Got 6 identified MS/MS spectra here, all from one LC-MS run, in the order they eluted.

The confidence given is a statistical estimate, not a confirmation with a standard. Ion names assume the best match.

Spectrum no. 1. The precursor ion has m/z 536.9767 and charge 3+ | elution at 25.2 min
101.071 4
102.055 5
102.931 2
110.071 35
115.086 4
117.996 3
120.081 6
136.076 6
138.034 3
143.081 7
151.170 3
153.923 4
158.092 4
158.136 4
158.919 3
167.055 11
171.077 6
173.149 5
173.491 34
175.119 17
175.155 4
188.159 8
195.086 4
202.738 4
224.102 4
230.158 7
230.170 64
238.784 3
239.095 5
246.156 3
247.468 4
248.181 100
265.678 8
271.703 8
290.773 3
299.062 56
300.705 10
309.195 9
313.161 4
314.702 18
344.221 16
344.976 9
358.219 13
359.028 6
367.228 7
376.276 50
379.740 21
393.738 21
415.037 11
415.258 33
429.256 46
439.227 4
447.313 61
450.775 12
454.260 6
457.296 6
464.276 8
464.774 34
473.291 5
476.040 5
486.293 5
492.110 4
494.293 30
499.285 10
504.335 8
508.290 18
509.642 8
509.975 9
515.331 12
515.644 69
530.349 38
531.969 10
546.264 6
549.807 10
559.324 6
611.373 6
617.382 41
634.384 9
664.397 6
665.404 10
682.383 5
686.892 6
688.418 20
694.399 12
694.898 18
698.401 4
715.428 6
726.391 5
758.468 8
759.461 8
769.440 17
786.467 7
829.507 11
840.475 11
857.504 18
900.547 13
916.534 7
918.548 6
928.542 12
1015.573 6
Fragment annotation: p-CH4SO³⁺ (515.64), tag ion (230.17), y2 (447.31), y1 (376.28), b6²⁺ (429.26), y4-CH4SO (617.38), y3-CH4SO (530.35), b7²⁺ (464.77), b5²⁺ (393.74), y5-CH4SO (688.42), b6 (857.50), b3²⁺ (314.70), b8²⁺ (508.29), b5-NH3 (769.44), b4²⁺ (358.22), a7 (900.55), b7 (928.54), b6-NH3 (840.48), a6 (829.51), b8-H2O²⁺ (499.29), y6-CH4SO (759.46), a5 (758.47), b5 (786.47), b3-NH3 (611.37), b8 (1015.57), b4 (715.43), immonium E (102.06), b4-NH3 (698.40)
Sequence: (tmt)-RLESAAASM(ox)AK(tmt) (prob. 0.99)
PTMs: a TMT 6/10/11-plex tag on the N-terminus, oxidation on M9 and a TMT 6/10/11-plex tag on K11 | Cleavages seen: 8 of 10 | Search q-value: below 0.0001 | Measured neutral mass: 1607.908 Da

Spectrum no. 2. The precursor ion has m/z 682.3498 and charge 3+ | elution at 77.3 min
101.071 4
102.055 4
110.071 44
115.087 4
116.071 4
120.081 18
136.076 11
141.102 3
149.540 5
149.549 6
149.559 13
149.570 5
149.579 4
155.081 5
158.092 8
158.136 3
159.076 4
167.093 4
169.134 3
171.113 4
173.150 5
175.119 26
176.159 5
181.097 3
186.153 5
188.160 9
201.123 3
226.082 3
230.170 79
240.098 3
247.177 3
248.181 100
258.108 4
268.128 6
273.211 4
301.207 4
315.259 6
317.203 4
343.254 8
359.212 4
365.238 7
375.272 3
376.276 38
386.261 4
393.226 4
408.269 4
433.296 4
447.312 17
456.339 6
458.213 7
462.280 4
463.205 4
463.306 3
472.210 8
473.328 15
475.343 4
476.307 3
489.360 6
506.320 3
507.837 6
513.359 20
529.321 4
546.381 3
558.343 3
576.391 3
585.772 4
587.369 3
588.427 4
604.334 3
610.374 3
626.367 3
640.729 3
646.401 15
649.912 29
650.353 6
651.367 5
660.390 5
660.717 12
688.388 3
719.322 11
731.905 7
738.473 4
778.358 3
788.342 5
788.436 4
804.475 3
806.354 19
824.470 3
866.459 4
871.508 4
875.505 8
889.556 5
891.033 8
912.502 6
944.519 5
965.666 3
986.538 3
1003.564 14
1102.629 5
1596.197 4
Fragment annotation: tag ion (230.17), immonium H (110.07), y1 (175.12), b5 (806.35), immonium F (120.08), y8 (1003.56), b4 (719.32), b6²⁺ (472.21), y7 (875.51), y1-NH3 (158.09), y9 (1102.63), b5-H2O (788.34), b1 (359.21), immonium Q (101.07), b6-H2O²⁺ (463.21), immonium E (102.06), b8²⁺ (585.77), y6 (804.48), y8-NH3 (986.54), a5 (778.36)
Sequence: (tmt)-EAC(cam)ESHVQAQILQFR (prob. 0.99)
PTMs: a TMT 6/10/11-plex tag on the N-terminus and carbamidomethylation on C3 | Cleavages seen: 8 of 14 | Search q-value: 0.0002 | Measured neutral mass: 2044.028 Da

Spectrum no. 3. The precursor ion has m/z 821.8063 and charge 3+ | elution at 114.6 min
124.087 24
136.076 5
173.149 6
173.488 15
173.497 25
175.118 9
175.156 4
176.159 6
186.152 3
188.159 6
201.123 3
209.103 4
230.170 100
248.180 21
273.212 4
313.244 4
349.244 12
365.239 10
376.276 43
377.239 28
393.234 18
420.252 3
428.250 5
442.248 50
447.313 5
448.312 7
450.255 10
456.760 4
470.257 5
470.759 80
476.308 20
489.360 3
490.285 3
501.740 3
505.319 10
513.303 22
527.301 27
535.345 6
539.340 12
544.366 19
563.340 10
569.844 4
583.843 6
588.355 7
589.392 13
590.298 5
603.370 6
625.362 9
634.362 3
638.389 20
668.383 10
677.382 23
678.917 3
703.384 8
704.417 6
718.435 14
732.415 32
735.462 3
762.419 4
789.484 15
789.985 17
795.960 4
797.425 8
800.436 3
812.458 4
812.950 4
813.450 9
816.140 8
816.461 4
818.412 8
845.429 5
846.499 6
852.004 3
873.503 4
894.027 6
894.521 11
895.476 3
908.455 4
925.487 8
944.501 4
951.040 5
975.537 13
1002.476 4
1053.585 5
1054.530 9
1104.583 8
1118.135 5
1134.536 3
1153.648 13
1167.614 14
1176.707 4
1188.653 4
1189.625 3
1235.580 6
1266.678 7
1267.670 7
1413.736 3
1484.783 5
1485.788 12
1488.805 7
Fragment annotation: tag ion (230.17), y1 (376.28), b4 (677.38), y7²⁺ (638.39), b1 (393.23), y12²⁺+i (894.52), b3 (563.34), a1 (365.24), y2 (505.32), b2 (450.26), p-NH3³⁺ (816.14), y12²⁺ (894.03), a3 (535.35), y13²⁺ (951.04), immonium Y (136.08), b9 (1188.65), y4 (762.42), b6 (873.50), y6 (1176.71), y10²⁺ (795.96), y3 (634.36)
Sequence: (tmt)-YGINPVSLDVGK(tmt)QEEK(tmt) (prob. 0.99)
PTMs: a TMT 6/10/11-plex tag on the N-terminus, a TMT 6/10/11-plex tag on K12 and a TMT 6/10/11-plex tag on K16 | Cleavages seen: 11 of 15 | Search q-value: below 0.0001 | Measured neutral mass: 2462.397 Da

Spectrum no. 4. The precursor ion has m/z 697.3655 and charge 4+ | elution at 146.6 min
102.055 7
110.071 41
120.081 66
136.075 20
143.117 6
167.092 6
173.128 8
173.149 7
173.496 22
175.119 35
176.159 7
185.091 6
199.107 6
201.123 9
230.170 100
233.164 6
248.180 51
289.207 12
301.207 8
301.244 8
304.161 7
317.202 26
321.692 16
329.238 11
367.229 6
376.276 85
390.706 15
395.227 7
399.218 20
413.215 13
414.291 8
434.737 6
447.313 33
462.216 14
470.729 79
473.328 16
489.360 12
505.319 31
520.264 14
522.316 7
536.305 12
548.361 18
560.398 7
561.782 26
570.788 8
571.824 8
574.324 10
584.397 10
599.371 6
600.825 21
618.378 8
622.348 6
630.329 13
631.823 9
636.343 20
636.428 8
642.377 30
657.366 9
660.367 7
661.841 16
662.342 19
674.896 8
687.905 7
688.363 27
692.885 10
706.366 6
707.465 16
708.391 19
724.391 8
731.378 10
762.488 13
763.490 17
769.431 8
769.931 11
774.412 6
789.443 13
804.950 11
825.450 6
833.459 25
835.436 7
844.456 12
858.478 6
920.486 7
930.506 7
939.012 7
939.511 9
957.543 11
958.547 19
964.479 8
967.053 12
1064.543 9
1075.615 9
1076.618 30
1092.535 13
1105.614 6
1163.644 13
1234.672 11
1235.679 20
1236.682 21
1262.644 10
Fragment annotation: tag ion (230.17), y1 (376.28), b6²⁺ (470.73), immonium F (120.08), immonium H (110.07), y2 (505.32), y3 (642.38), b4 (688.36), b8-H2O²⁺ (561.78), b10-H2O²⁺+i (662.34), b10-H2O²⁺ (661.84), y3²⁺ (321.69), b7²⁺ (520.26), b6-NH3²⁺ (462.22), y4 (789.44), y7 (1092.54), b5²⁺ (413.22), y9 (1262.64), b3 (574.32), y9²⁺ (631.82), b1 (301.21), b8²⁺ (570.79), b2 (414.29), a4 (660.37), y5 (920.49), y4²⁺ (395.23), immonium E (102.06), b11²⁺ (706.37), y12²⁺ (774.41)
Sequence: (tmt)-ALC(cam)NHDVTVTAIGIGDMFHEK(tmt) (prob. 0.99)
PTMs: a TMT 6/10/11-plex tag on the N-terminus, carbamidomethylation on C3 and a TMT 6/10/11-plex tag on K21 | Cleavages seen: 17 of 20 | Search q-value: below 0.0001 | Measured neutral mass: 2785.433 Da

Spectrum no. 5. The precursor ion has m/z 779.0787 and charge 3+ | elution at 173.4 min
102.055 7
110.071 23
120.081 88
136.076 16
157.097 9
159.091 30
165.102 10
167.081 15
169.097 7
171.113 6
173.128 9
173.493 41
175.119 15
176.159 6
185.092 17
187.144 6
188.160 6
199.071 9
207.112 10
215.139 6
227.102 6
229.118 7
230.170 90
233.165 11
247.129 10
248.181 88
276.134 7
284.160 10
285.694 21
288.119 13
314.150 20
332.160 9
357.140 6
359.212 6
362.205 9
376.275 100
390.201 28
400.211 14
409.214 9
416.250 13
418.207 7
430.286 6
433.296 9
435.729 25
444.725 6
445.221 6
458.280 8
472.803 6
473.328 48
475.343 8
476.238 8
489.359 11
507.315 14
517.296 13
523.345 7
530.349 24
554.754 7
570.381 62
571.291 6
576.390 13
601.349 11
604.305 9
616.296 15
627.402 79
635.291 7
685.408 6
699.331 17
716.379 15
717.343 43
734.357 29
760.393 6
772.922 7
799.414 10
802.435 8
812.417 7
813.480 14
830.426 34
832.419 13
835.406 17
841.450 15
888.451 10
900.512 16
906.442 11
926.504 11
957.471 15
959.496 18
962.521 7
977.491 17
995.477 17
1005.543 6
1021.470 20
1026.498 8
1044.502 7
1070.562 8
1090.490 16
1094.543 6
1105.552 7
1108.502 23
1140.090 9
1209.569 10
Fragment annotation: y1 (376.28), tag ion (230.17), y4 (627.40), y3 (570.38), y2 (473.33), immonium W (159.09), b4 (734.36), b8 (1108.50), y3²⁺ (285.69), b7 (1021.47), b5 (835.41), y6 (900.51), b8-H2O (1090.49), b7-CH4SO (957.47), y5 (813.48), internal-TAD (288.12), b6 (906.44), b8-CH4SO (1044.50), b3 (635.29), immonium E (102.06), b3-CH4SO (571.29)
Sequence: (tmt)-M(ox)EEVTADSITLSWGPPK(tmt) (prob. 0.99)
PTMs: a TMT 6/10/11-plex tag on the N-terminus, oxidation on M1 and a TMT 6/10/11-plex tag on K17 | Cleavages seen: 12 of 16 | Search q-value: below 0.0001 | Measured neutral mass: 2334.214 Da
Apparently also in the isolation window: (tmt)-GTGGVDTAAVADVYDISNIDR (3+), giving y1 (175.12), b5 (601.35), y5 (604.31), b6 (716.38), y7 (832.42), b9 (959.50), y8 (995.48), y9 (1094.54), y10 (1209.57)

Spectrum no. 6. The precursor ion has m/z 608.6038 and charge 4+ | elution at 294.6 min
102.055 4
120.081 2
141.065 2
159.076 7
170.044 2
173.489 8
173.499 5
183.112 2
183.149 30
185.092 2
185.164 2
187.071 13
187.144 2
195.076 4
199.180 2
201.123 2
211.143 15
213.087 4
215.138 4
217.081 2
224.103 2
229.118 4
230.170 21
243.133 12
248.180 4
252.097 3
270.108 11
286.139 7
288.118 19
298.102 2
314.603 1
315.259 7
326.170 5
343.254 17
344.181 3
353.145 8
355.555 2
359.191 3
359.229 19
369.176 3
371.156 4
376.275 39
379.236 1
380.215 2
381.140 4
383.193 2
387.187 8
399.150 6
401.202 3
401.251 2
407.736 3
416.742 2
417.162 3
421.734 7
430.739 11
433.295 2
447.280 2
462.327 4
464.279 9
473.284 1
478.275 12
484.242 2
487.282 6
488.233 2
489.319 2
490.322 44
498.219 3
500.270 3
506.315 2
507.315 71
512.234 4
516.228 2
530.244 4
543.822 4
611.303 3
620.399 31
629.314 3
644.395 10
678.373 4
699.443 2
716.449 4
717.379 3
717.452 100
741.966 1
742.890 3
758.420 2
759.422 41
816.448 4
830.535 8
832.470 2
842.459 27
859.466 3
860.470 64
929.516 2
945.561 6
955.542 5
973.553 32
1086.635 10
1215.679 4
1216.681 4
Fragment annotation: y4 (717.45), y2 (507.32), b6 (860.47), b2 (490.32), b5 (759.42), y1 (376.28), b7 (973.55), y3 (620.40), internal-IP-CO (183.15), b6-H2O (842.46), tag ion (230.17), y4²⁺ (359.23), internal-ETG (288.12), b1 (343.25), internal-IP (211.14), internal-GE (187.07), internal-LE (243.13), internal-PGD (270.11), b8 (1086.64), b4 (644.40), y5 (830.54), internal-GDTI (387.19), internal-GEV (286.14), internal-TG (159.08), a1 (315.26), a7 (945.56), b7-H2O (955.54), internal-LET-H2O (326.17), internal-TI (215.14), b9+i (1216.68), b9 (1215.68), internal-EV (229.12), a2 (462.33), immonium E (102.06), internal-PGDT (371.16), internal-ETGE (417.16), internal-LETG (401.20), internal-LET (344.18), a6 (832.47), y4-H2O (699.44), internal-TG-H2O (141.07), internal-TI-CO (187.14), immonium F (120.08), internal-EV-CO (201.12), internal-DT (217.08), internal-PGDTI (484.24)
Sequence: (tmt)-IFPGDTILETGEVIPLMK(tmt) (prob. 0.99)
PTMs: a TMT 6/10/11-plex tag on the N-terminus and a TMT 6/10/11-plex tag on K18 | Cleavages seen: 13 of 17 | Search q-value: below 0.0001 | Measured neutral mass: 2430.386 Da

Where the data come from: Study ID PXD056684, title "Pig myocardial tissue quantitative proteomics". Taxon: Sus scrofa domesticus. Sample details: strain: Large White; material: myocardial tissue. Protein digestion was performed with trypsin. Spectra were acquired by HCD fragmentation; the instrument was Orbitrap Fusion.